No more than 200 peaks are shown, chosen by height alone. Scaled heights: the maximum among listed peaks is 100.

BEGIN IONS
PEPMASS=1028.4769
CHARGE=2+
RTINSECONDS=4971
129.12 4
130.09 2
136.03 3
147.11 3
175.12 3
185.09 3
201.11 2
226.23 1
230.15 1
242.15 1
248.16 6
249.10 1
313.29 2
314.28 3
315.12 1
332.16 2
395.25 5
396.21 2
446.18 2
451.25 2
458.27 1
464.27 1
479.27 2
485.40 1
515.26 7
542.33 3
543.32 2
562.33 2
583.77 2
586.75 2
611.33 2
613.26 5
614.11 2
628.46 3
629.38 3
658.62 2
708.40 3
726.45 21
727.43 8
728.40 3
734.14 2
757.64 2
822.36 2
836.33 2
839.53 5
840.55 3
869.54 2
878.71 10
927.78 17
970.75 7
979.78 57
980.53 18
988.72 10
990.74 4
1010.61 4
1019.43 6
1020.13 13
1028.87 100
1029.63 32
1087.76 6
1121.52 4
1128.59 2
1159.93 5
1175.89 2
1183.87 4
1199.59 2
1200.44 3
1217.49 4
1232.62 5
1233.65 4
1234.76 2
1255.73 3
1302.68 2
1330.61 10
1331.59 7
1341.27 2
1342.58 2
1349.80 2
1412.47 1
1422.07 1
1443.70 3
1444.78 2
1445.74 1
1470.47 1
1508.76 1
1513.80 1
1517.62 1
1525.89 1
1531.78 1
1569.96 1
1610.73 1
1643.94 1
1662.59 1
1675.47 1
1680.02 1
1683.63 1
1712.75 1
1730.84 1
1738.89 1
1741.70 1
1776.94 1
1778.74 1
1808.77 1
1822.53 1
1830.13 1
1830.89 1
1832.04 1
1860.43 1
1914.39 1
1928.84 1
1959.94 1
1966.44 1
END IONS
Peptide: SDSRS[+79.9663]PGSISYLPSFFTK - fairly high
Modifications: phosphorylation on S5 | Formula: C89H135N22O32P | Monoisotopic mass: 2054.9350 Da | Precursor mass error: +2.0 ppm | Bonds covered: 10 of 17 | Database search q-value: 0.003 | Protein: Nuclear receptor corepressor 1 (Ncor1, Q60974) | Position in protein: 2194-2211 | Taxon: Mus musculus
Fragment assignments: {"129.12": "y1-H2O", "136.03": "imm Y", "147.11": "y1", "175.12": "a2", "185.09": "b2-H2O", "230.15": "y2-H2O", "248.16": "y2", "395.25": "y3", "396.21": "y3 iso1", "446.18": "b4", "515.26": "b5-H3PO4", "542.33": "y4", "611.33": "y5-H2O", "613.26": "b5", "614.11": "b5 iso1", "629.38": "y5", "708.40": "y6-H2O", "726.45": "y6", "727.43": "y6 iso1", "836.33": "b8-H2O", "839.53": "y7", "840.55": "y7 iso1", "869.54": "b9-H3PO4", "878.71": "y16-H3PO4²⁺", "927.78": "y16²⁺", "979.78": "precursor-H3PO4²⁺", "1019.43": "precursor-H2O²⁺", "1199.59": "b11-H2O", "1200.44": "b11-NH3", "1217.49": "b11", "1232.62": "b12-H3PO4", "1233.65": "b12-H3PO4 iso1", "1302.68": "a12", "1330.61": "b12", "1331.59": "b12 iso1", "1443.70": "y13", "1444.78": "y13 iso1"}

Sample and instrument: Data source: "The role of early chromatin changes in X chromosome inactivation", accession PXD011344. Material from Mus musculus was analysed. Sample conditions: strain: TX1072 female embryonic stem cell line or derived clone; material: embryonic stem cell nuclear extract; extract: anti-FLAG immunoprecipitation, on-bead digest. The protease used was trypsin. Tandem mass spectra were obtained on Orbitrap Fusion by means of HCD fragmentation. Fragment tolerance: 0.5 m/z.